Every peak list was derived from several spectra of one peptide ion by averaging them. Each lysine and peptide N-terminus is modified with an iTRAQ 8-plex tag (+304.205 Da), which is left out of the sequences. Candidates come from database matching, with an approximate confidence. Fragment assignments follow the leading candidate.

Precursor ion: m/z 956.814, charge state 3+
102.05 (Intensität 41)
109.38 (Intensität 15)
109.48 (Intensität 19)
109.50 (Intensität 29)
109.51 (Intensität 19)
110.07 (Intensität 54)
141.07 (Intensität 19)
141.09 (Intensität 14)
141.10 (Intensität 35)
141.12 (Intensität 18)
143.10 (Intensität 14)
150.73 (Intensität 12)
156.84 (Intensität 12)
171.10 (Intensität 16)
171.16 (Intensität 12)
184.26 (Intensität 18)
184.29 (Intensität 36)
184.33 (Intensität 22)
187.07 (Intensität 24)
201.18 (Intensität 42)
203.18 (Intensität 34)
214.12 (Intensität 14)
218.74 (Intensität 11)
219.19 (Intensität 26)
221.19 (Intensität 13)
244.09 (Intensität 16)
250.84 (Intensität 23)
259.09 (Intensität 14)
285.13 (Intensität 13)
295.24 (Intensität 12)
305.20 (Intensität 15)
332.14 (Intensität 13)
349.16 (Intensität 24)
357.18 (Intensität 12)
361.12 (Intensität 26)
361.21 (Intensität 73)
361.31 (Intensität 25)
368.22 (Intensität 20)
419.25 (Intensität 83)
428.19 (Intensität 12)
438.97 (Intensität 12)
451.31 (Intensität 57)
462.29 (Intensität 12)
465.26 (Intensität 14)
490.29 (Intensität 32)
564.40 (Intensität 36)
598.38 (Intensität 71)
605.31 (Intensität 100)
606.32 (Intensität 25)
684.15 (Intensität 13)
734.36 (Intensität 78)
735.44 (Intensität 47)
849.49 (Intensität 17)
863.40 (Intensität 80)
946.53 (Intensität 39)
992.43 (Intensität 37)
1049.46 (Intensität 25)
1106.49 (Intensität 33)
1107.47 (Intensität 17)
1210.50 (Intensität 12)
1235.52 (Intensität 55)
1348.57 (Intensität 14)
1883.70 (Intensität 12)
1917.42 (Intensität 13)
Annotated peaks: 451.31 (y1), 598.38 (y2), 735.44 (y3), 368.22 (y3++), 946.53 (y5), 419.25 (b1), 490.29 (b2), 605.31 (b3), 734.36 (b4), 863.40 (b5), 992.43 (b6), 1049.46 (b7), 1235.52 (b9), 187.07 (int. AD), 214.12 (int. GGV), 244.09 (int. EGG), 259.09 (int. EE), 285.13 (int. HF), 349.16 (int. PNH), 357.18 (int. GGEL), 102.05 (E immonium), 110.07 (H immonium), 305.20 (intact tag), 606.32 (b3 13C)
Best match: NADEEEGGELVFGGVDPNHFK
Match probability: 99%
Modifications: only the fixed ones | Formula: C112[13C]14H190N32[15N]2O42 | From protein: Aspartic proteinase A1 (APA1, O65390) | Species: Arabidopsis thaliana

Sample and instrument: Material from Arabidopsis thaliana was analysed. These are HCD spectra.